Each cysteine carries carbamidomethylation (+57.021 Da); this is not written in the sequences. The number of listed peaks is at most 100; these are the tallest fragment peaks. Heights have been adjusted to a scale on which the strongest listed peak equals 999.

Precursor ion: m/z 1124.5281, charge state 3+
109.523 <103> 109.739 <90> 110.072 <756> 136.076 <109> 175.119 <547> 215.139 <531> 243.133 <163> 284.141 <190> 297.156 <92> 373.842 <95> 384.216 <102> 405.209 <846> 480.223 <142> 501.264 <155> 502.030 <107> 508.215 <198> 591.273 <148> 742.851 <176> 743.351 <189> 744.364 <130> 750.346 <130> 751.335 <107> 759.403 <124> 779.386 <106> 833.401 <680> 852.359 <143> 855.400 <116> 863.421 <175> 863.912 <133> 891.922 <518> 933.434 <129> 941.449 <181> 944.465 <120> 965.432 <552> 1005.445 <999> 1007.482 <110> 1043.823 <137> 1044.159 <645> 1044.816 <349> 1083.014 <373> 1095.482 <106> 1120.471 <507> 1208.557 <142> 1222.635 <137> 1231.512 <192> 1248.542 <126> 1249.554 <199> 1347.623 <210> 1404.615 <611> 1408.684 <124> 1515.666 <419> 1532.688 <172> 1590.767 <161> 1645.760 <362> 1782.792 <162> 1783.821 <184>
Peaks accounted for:
175.119: y1
405.209: y3
591.273: y5
833.401: y7
1005.445: y9
1120.471: y10
1248.542: y11
1347.623: y12
1404.615: y13
1532.688: y14
1645.760: y15
1782.792: y16
891.922: y16^2
941.449: y17^2
1083.014: y19^2
1408.684: y25^2
1043.823: y28^3
243.133: b2
750.346: b7
965.432: b9
863.912: b15^2
1231.512: y11-17
1515.666: y14-17
855.400: b15-17^2
215.139: a2
284.141: PW internal
508.215: PSEGH internal
110.072: imm(H)
Candidate: LEPSEGHSQELPWVHLQGVQDGDLEADTER
ID confidence: 0.99
Alternative assignments: nothing close
Mods: none | Calculated monoisotopic mass: 3370.5702 Da | Error: -2.3 ppm | Share of listed intensity explained: 69% | Bond coverage: 18 of 29 | Order not fixed by the main ion series: L1-E2, P3-E5, G6-H7, S8-Q9, E10-L11, P12-W13, G22-D23, L24-E25, A26-D27, T28-E29

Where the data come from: The origin of the sample is Homo sapiens. Recorded for this sample: material: purified centrosomes; extract: centrosome fraction; method: nanoLC-MS/MS, Q Exactive. The peptides come from proteins digested with trypsin. Spectra were acquired by HCD fragmentation.